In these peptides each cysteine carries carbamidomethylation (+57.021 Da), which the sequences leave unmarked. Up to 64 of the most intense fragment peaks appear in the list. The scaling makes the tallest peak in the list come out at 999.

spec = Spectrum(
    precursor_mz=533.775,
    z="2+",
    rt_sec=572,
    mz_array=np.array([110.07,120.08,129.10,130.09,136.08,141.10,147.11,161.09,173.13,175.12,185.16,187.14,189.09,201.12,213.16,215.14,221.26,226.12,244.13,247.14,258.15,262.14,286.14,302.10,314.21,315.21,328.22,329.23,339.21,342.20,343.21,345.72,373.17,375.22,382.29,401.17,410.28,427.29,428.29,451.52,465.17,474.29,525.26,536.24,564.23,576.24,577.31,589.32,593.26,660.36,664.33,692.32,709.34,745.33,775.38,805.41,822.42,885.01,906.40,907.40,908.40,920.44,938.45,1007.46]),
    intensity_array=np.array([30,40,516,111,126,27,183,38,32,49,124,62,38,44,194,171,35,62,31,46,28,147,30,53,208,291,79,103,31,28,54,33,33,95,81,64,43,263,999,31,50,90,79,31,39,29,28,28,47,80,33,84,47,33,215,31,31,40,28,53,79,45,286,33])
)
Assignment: KYDADVLDK (confidence 0.99)
PTMs: none
Monoisotopic mass: 1065.5342 Da
Precursor neutral mass: 1065.535 Da
Termini: one end was not made by the enzyme
Peak labels: y1 147.11 | y2 262.14 | y3 375.22 | y4 474.29 | y5 589.32 | y6 660.36 | y7 775.38 | y8 938.45 | b5 593.26 | b6 692.32 | b7 805.41 | b8 920.44 | y1-H2O 129.10 | y1-NH3 130.09 | y2-H2O 244.13 | b5-NH3 576.24 | a6 664.33 | p-NH3²⁺ 525.26 | internal ADV 286.14 | internal DAD 302.10 | internal DADV 401.17 | imm(Y) 136.08

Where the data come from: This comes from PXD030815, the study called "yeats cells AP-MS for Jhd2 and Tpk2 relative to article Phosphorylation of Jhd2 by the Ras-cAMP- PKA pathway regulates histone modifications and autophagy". Species of origin: Saccharomyces cerevisiae. Conditions of this sample: material: affinity-purified protein complexes from cell lysate; medium: YPD rich medium; time: grown to OD600 1.0; extract: anti-FLAG or IgG bead affinity purification, on-bead trypsin digest. Proteins were digested with trypsin. Fragment spectra were generated by HCD and measured on Q Exactive HF.